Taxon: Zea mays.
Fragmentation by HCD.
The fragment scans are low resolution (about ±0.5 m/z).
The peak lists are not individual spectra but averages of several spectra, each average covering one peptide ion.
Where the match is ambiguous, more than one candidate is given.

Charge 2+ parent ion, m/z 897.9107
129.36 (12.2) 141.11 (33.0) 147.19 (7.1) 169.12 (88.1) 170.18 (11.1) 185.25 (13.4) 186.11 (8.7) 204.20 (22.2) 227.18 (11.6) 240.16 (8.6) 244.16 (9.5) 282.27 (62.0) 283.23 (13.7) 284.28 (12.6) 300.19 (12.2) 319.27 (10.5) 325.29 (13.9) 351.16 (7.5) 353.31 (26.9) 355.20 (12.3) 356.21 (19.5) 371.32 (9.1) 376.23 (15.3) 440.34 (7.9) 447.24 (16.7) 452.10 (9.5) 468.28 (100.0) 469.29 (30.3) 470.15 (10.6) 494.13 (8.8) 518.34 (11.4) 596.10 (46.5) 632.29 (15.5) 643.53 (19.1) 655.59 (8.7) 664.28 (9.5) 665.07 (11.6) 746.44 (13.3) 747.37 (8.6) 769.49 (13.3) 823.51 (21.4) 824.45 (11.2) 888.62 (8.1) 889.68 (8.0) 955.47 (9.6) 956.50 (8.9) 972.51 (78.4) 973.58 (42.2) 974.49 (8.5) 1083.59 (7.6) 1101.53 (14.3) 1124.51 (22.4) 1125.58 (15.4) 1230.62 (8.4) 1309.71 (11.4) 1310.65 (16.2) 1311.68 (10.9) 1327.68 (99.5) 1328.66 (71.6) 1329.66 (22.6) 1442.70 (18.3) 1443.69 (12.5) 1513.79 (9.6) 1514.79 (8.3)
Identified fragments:
- y(1), 147.19
- y(2), 204.20
- y(3), 319.27
- y(4), 376.23
- y(5), 447.24
- y(6), 518.34
- y(7), 632.29
- y(8), 746.44
- y(10), 972.51
- y(11), 1101.53
- y(12), 1230.62
- y(13), 1327.68
- y(13)^2+, 664.28
- y(14), 1442.70
- y(15), 1513.79
- b(2), 169.12
- b(3), 282.27
- b(4), 353.31
- b(5), 468.28
- b(8), 823.51
- y(10)-17, 955.47
- y(11)-18, 1083.59
- y(13)-17, 1310.65
- a(2), 141.11
- a(4), 325.29
- a(5), 440.34
- b(5) iso1, 469.29
- b(8) iso1, 824.45
- y(10) iso1, 973.58
- y(13)-17 iso1, 1311.68
- y(13) iso1, 1328.66
- y(14) iso1, 1443.69
- y(15) iso1, 1514.79
Putative peptide: PALADPEEPENNAAGN[Deamidated]GK (high)
Modified residues: deamidation on N16
Chemical formula: C74H115N21O31
Share of listed intensity explained: 70%
Stretches of unproven order: P1-A2, P9-E10